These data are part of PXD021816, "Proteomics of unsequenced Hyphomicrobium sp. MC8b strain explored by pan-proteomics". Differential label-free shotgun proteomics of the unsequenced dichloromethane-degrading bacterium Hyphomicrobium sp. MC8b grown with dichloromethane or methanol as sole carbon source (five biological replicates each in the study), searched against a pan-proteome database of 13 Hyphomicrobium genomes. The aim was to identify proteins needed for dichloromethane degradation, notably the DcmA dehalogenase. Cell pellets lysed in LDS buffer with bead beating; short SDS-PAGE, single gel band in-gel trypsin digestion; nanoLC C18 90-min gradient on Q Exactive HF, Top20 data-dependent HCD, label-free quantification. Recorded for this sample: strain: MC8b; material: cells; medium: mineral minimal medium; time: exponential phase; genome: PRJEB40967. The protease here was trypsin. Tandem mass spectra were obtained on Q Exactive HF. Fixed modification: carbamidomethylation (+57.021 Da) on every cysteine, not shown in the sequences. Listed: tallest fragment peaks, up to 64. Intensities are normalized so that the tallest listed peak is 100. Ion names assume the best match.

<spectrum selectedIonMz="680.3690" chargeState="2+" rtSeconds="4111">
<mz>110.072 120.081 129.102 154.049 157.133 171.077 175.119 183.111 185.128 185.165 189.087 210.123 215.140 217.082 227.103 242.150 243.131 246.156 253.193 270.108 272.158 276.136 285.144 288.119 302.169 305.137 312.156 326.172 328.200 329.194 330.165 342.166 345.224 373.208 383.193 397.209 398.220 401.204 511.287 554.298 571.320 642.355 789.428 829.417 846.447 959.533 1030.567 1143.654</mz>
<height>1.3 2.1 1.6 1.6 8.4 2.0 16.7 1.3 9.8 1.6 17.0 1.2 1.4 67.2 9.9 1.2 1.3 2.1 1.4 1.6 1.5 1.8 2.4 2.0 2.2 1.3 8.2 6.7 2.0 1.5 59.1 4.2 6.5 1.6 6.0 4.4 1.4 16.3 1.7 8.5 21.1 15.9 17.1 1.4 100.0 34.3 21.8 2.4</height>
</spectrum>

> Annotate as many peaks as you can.
y7: 846.45
int. TD: 217.08
b3: 330.17
y8: 959.53
y9: 1030.57
b6: 571.32
y6: 789.43
int. TD-CO: 189.09
y1: 175.12
b4: 401.20
int. AL: 185.13
int. AL-CO: 157.13
b3-H2O: 312.16
b4-H2O: 383.19
a3: 302.17
int. TDA: 288.12
int. TDA-H2O: 270.11
a4: 373.21
b2: 215.14
y7-NH3: 829.42
int. ALG: 242.15

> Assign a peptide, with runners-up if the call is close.
#1 ITDALGRTEEVR, fairly high

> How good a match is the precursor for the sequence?
Theory gives m/z 680.3650; the error is then +5.9 ppm.

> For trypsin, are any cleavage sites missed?
Total missed: 1 (after R7).

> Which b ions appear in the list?
b2, b3, b4 and b6.

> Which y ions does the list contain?
y1, y6, y7, y8 and y9.